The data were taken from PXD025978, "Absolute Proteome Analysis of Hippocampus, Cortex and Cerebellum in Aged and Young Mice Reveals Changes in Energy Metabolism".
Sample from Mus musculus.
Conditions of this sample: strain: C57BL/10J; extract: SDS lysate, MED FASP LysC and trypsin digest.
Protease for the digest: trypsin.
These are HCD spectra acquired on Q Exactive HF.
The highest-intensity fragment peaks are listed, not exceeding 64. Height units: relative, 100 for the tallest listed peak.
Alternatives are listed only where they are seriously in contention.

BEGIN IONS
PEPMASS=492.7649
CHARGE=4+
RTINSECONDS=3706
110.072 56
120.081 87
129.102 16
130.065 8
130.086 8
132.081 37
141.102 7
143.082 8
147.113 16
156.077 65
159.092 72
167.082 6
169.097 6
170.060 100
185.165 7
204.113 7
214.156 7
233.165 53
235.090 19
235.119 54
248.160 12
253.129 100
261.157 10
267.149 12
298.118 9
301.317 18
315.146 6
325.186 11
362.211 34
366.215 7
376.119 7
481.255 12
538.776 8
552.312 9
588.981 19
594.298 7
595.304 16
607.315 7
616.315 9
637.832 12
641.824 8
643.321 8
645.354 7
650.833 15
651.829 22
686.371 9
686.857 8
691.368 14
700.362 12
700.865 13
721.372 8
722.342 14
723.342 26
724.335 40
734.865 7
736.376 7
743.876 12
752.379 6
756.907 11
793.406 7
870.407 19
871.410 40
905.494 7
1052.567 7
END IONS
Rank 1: WQIVHFHRSGAPSVLPH
Match confidence: very high, 99%
Next best: n/a
Mods: none | Calculated mass: 1967.0278 Da | Error: +1.3 ppm | Matched intensity: 45% | Source protein: Calcium/calmodulin-dependent protein kinase type II subunit alpha (Camk2a, P11798) | Stretches of unproven order: W1-Q2, I3-V4, H5-A11
Peak assignments: 156.077 y1, 253.129 y2, 366.215 y3, 552.312 y5, 325.186 y6(2+), 721.372 y13(2+), 481.255 y13(3+), 315.146 b2, 752.379 b13(2+), 235.119 y2-H2O, 298.118 b2-NH3, 793.406 b6-H2O, 616.315 b10-NH3(2+), 651.829 b11-NH3(2+), 700.362 b12-NH3(2+), 743.876 b13-NH3(2+), 110.072 immonium H, 120.081 immonium F, 159.092 immonium W, 700.865 b12-NH3(2+) isotope